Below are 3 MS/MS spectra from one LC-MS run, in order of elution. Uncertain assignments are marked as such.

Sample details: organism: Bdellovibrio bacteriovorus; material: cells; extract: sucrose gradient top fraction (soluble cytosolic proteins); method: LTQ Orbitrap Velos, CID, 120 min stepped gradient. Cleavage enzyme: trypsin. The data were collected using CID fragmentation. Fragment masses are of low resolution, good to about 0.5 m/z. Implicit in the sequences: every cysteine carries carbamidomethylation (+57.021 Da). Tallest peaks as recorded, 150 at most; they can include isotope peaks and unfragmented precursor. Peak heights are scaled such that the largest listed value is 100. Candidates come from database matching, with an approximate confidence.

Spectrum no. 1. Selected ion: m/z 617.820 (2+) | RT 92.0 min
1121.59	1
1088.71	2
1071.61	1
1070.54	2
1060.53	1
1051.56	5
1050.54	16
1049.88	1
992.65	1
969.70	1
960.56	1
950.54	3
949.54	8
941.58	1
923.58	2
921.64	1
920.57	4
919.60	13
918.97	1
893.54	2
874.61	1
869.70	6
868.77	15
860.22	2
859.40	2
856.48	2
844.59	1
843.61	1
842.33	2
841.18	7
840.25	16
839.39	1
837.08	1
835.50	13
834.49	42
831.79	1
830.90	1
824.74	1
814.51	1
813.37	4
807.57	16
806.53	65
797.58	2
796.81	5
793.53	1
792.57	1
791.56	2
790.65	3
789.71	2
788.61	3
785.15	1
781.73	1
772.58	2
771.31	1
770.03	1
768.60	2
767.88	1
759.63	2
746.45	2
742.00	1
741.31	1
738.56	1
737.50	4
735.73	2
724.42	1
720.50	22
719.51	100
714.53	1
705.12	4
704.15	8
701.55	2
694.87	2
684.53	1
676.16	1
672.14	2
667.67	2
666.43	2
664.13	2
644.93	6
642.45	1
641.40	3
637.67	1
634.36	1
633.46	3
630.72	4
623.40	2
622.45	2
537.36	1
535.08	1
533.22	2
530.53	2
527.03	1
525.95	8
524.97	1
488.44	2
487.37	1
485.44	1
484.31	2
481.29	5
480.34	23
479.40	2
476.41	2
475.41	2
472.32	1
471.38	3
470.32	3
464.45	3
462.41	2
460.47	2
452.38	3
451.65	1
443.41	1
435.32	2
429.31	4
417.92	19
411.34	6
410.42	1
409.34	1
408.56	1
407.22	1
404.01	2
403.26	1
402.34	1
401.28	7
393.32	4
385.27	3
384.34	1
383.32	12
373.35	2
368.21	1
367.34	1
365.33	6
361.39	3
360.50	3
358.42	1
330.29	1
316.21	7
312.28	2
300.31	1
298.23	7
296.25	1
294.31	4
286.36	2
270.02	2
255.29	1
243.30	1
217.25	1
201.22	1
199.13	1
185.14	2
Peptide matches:
#1 EGEISPASAVFK: high
Explained peaks:
294.31	y2
298.23	b3-18
316.21	b3
393.32	y3
401.28	a4
411.34	b4-18
429.31	b4
464.45	y4
488.44	a5
719.51	y7
720.50	y7 iso1
788.61	y8-18
806.53	y8
807.57	y8 iso1
919.60	y9
920.57	y9 iso1

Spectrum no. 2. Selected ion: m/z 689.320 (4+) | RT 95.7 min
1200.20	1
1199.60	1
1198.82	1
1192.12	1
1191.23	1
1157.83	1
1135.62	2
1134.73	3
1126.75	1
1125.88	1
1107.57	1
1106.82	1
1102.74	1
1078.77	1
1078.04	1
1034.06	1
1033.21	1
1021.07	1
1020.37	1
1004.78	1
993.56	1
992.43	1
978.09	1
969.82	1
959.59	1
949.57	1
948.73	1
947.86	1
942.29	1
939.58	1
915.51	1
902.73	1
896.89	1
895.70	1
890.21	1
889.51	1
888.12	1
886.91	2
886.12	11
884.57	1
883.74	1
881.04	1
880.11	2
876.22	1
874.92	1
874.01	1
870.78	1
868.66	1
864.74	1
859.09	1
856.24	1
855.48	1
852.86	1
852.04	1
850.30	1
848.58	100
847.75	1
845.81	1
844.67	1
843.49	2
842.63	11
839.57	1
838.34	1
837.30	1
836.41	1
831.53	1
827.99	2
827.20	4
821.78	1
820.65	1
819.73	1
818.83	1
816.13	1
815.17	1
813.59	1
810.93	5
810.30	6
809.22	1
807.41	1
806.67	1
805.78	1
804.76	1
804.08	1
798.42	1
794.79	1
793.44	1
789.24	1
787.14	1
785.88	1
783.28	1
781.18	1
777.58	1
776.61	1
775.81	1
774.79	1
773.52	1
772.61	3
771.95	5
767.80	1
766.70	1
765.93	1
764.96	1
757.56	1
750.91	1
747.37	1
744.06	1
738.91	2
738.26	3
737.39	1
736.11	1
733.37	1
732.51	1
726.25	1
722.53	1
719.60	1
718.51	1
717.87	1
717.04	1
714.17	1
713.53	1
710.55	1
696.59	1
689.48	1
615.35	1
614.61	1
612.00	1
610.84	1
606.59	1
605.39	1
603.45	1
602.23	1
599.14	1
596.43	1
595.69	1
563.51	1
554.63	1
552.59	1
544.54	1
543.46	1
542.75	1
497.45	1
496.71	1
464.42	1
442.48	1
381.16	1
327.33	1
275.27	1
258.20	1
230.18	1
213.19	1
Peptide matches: unassigned

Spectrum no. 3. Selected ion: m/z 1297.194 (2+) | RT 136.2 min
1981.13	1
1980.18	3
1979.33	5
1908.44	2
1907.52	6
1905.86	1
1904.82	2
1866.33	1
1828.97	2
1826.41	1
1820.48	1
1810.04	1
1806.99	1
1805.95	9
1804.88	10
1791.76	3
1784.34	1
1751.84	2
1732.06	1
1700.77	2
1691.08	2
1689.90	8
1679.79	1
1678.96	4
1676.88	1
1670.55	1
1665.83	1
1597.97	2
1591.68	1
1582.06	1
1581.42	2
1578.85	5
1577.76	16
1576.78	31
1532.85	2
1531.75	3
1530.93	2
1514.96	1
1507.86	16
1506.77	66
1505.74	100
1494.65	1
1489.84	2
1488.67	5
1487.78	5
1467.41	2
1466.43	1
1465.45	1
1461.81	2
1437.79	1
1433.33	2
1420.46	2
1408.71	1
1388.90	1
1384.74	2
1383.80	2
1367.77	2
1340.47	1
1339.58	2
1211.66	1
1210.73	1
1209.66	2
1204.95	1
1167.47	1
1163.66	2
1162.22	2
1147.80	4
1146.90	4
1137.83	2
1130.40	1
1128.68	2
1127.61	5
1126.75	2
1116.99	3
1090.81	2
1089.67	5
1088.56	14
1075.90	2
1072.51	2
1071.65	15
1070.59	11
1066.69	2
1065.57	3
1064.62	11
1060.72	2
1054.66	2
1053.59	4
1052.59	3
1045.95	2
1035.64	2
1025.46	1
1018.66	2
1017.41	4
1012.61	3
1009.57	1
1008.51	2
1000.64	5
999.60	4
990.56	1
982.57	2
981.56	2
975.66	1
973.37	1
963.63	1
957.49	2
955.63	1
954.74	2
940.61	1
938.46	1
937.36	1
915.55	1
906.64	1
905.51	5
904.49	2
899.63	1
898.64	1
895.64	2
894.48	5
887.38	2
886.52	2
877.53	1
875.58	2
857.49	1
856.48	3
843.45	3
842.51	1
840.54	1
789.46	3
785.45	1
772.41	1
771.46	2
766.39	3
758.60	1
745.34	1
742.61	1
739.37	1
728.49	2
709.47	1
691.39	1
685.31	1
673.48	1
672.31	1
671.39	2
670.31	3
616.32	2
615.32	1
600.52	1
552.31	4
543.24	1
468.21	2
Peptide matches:
#1 TLFTLNVDLAPQTDGLQTLTEFR: high
Explained peaks:
552.31	y4
766.39	y6
789.46	b7
894.48	y7
895.64	y7 iso1
999.60	b9-18
1017.41	b9
1064.62	y9
1065.57	y9 iso1
1070.59	b10-18
1071.65	b10-17
1072.51	b10-17 iso1
1088.56	b10
1089.67	b10 iso1
1487.78	y13-18
1488.67	y13-17
1489.84	y13-17 iso1
1505.74	y13
1506.77	y13 iso1
1576.78	y14
1577.76	y14 iso1
1689.90	y15
1691.08	y15 iso1
1804.88	y16
1805.95	y16 iso1